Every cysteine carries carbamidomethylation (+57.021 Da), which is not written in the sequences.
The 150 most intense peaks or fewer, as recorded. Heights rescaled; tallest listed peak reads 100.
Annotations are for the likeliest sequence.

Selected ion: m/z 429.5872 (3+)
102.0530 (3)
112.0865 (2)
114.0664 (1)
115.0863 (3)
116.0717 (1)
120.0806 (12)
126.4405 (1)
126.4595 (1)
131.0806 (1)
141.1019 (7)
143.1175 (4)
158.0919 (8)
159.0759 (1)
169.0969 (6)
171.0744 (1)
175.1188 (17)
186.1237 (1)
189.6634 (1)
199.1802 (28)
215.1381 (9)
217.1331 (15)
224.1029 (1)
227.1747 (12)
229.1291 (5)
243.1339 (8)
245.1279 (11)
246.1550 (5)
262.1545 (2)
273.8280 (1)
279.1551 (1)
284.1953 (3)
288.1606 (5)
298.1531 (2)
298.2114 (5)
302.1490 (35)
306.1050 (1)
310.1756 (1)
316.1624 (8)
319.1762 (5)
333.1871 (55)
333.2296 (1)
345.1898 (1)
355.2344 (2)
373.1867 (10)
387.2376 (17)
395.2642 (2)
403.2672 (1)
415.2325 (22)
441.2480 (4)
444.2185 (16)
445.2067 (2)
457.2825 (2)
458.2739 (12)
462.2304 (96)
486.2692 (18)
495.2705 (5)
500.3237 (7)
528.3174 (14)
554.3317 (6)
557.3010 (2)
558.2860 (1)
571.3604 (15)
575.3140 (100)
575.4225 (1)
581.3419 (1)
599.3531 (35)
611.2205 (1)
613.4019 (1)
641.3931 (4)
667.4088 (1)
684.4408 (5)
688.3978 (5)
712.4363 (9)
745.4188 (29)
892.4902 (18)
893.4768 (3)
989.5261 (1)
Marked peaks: 175.1188 -> y1 +R, 246.1550 -> y2 +A, 333.1871 -> y3 +S, 462.2304 -> y4 +E, 575.3140 -> y5 +L, 288.1606 -> y5^2, 688.3978 -> y6 +I, 745.4188 -> y7 +G, 892.4902 -> y8 +F, 495.2705 -> y9^2 +P, 227.1747 -> b2 +LI, 298.2114 -> b3 +A, 395.2642 -> b4 +P, 599.3531 -> b6 +FG, 712.4363 -> b7 +I, 158.0919 -> y1-NH3, 229.1291 -> y2-NH3, 316.1624 -> y3-NH3, 444.2185 -> y4-H2O, 445.2067 -> y4-NH3, 557.3010 -> y5-H2O, 558.2860 -> y5-NH3, 279.1551 -> y5-H2O^2, 486.2692 -> y9-H2O^2, 581.3419 -> b6-H2O, 199.1802 -> a2, 571.3604 -> a6, 684.4408 -> a7, 131.0806 -> int SA-CO, 141.1019 -> int AP-CO, 159.0759 -> int SA, 169.0969 -> int AP, 215.1381 -> int LE-CO, 217.1331 -> int PF-CO, 243.1339 -> int LE, 245.1279 -> int PF, 284.1953 -> int GIL, 302.1490 -> int PFG, 373.1867 -> int APFG, 415.2325 -> int PFGI, 528.3174 -> int PFGIL, 112.0865 -> immonium R-NH3, 120.0806 -> immonium F
Candidate: LIAPFGILESAR
Assignment confidence: firm, 99%
Mods: none
Theoretical neutral mass: 1285.7394 Da
Error: +0.3 ppm
Intensity explained: 88%
Bond coverage: 10 of 11
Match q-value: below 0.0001
Protein: ACT domain-containing protein (SMACR_02388, A0A8S8ZRP7)
Position in protein: 272-283
Species: Sordaria macrospora

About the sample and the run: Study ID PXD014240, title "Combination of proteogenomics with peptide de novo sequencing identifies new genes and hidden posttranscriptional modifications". The sample was taken from Sordaria macrospora. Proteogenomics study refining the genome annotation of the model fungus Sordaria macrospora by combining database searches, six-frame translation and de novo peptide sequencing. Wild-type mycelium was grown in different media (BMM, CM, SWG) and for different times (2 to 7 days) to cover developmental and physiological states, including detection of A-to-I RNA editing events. Experimental condition: strain: R19027 (wild type); genotype: wild type; genome: PRJNA391581; material: mycelium; time: 7 days; medium: BMM liquid medium; method: trypsin digestion, pH 8. Digestion: trypsin.